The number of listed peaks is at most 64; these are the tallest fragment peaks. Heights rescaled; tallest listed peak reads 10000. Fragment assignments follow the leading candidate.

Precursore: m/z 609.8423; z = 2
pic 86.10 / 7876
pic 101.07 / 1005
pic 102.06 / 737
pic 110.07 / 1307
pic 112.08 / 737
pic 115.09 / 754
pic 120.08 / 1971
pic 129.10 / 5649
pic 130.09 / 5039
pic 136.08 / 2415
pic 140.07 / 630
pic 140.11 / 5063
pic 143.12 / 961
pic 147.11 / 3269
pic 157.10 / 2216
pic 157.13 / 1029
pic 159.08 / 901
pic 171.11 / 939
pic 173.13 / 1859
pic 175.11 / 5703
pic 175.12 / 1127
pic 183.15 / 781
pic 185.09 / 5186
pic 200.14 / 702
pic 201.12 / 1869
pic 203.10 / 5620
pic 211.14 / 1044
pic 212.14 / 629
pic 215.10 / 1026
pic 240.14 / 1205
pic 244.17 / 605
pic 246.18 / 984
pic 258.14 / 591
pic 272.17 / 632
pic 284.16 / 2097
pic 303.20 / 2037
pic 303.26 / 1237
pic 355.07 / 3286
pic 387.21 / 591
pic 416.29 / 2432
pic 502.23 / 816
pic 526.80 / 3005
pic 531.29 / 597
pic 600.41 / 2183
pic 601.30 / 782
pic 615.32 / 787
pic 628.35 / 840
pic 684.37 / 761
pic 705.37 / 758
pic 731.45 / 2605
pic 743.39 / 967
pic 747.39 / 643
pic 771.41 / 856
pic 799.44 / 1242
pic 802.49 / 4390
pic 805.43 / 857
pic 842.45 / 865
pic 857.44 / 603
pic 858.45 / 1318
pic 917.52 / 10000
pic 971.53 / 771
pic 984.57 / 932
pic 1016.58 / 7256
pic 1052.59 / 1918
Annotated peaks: 147.11 y1; 246.18 y2; 303.20 y3; 416.29 y4; 600.41 y5; 731.45 y6; 802.49 y7; 917.52 y8; 1016.58 y9; 203.10 b2; 129.10 y1-H2O; 130.09 y1-NH3; 185.09 b2-H2O; 284.16 b3-H2O; 175.11 a2; 143.12 int LG-CO; 157.10 int GV; 171.11 int LG; 173.13 int TV-CO; 201.12 int TV; 215.10 int VD; 387.21 int AMK[+56.0262]; 502.23 int DAMK[+56.0262]; 86.10 immonium L/I
Candidate peptides:
1) TTVDAMK[+56.0262]LGVK [good]
Modified residues: propionylation on K7 | Chemical formula: C53H95N13O17S | Monoisotopic mass: 1217.6690 Da | Mass error: +0.9 ppm | Explained intensity: 64% | Bond coverage: 9 of 10 | Protein match: Charged multivesicular body protein 5 (CHMP5, Q9NZZ3) | Location: 104-114 | Protein's organism: Homo sapiens | Neutral mass: 1217.670 Da | Order not fixed by the main ion series: none

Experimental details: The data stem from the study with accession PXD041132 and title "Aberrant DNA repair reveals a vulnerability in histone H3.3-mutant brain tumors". Sample source (organism): Homo sapiens. Recorded for this sample: strain: U2OS; material: cells (histone gel bands from total extract). The digesting enzyme was trypsin. Fragmentation was carried out by HCD, with Q Exactive HF as the instrument.